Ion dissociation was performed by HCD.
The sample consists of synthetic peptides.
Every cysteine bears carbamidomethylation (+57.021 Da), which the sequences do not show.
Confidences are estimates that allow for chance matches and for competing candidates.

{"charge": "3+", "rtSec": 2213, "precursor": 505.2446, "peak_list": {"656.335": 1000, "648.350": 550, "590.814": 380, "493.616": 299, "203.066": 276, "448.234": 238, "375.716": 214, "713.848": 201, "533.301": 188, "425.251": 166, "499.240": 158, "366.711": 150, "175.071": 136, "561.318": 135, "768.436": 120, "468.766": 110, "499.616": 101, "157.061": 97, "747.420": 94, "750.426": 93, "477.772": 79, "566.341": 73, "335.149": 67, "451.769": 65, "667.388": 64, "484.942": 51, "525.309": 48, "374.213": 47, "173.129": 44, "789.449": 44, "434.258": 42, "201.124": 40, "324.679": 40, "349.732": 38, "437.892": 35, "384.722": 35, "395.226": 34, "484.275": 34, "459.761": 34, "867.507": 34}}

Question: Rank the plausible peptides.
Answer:
- SDMDYLSNALEKK | 0.99

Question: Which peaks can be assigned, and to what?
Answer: int LS-CO 173.129, a2 175.071, int LS 201.124, b2 203.066, y7++ 395.226, y11+++ 437.892, y8++ 451.769, p-H2O+++ 499.240, y9++ 533.301, y10++ 590.814, y11++ 656.335, y12++ 713.848, y7 789.449